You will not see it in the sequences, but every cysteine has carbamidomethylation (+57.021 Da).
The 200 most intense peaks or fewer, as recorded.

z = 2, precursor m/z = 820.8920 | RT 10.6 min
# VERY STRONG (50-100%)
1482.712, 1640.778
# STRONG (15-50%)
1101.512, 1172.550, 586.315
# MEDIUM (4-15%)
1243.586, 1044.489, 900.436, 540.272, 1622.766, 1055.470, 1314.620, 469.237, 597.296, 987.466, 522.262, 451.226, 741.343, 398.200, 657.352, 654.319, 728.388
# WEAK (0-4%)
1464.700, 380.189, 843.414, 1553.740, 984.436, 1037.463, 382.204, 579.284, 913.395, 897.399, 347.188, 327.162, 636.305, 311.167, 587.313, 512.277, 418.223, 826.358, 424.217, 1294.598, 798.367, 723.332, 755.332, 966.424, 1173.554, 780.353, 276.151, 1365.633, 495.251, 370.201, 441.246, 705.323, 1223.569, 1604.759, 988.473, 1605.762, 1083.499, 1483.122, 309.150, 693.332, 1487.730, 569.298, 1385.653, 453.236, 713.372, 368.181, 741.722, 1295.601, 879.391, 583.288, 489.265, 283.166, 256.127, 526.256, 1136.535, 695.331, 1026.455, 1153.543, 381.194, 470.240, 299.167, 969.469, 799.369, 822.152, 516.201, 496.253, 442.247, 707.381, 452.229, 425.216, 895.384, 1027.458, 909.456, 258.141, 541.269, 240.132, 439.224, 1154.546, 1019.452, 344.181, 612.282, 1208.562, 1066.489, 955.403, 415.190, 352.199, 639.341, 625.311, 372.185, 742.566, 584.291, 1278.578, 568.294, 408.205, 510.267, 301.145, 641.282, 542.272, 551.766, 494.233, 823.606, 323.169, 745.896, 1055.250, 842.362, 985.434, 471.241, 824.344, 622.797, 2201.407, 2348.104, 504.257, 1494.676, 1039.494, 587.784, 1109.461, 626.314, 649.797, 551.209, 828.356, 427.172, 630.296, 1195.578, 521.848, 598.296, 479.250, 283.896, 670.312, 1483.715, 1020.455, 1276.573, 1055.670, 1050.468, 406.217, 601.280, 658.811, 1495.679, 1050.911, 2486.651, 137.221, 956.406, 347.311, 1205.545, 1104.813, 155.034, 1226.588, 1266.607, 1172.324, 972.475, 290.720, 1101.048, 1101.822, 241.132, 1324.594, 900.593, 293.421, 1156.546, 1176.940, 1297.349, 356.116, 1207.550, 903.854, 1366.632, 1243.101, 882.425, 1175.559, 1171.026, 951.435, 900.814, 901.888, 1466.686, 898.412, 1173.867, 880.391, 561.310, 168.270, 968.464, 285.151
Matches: {"SAPAAAAGGSGDAAPAAAEK": "firm, 99%"}
Formula: C67H109N21O27 | Intensity explained: 91% | Protein match: 60S acidic ribosomal protein P0 (PDIGIT_LOCUS5201, A0A9W4XTE7) | Residues: 276-295 | Neutral mass: 1639.769 Da | Cleavage: one end was not made by the enzyme | Order taken from the database: none
Fragment annotation:
240.132,int(APA)
256.127,b3
258.141,y2-H2O
276.151,y2
299.167,a4
309.150,b4-H2O
311.167,int(APAA)
327.162,b4
347.188,y3
380.189,b5-H2O
381.194,b5-H2O 13C
382.204,int(PAAAA)
398.200,b5
418.223,y4
439.224,int(PAAAAG)
441.246,a6
442.247,a6 13C
451.226,b6-H2O
452.229,b6-H2O 13C
469.237,b6
470.240,b6 13C
471.241,b6 13C2
489.265,y5
494.233,y11++
512.277,a7
522.262,b7-H2O
540.272,b7
569.298,a8
579.284,b8-H2O
586.315,y6
587.313,y6 13C
597.296,b8
598.296,b8 13C
636.305,b9-H2O
639.341,y7-H2O
654.319,b9
657.352,y7
693.332,y17++
723.332,b10-H2O
728.388,y8
741.343,b10
780.353,b11-H2O
798.367,b11
799.369,b11 13C
843.414,y9
882.425,y10-H2O
895.384,b12-H2O
900.436,y10
913.395,b12
966.424,b13-H2O
969.469,y11-H2O
984.436,b13
985.434,b13 13C
987.466,y11
988.473,y11 13C
1037.463,b14-H2O
1044.489,y12
1055.470,b14
1083.499,y13-H2O
1101.512,y13
1172.550,y14
1173.554,y14 13C
1205.545,b16-H2O
1223.569,b16
1243.586,y15
1276.573,b17-H2O
1294.598,b17
1295.601,b17 13C
1314.620,y16
1365.633,b18
1366.632,b18 13C
1385.653,y17
1464.700,y18-H2O
1466.686,a19
1482.712,y18
1483.715,y18 13C
1494.676,b19
1495.679,b19 13C
1553.740,y19
1640.778,p

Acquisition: Organism(s): Periconia digitata. Experimental condition: strain: Y3 (CNCM I-4278); material: mycelium. Protease for the digest: trypsin. Data were collected on timsTOF Pro.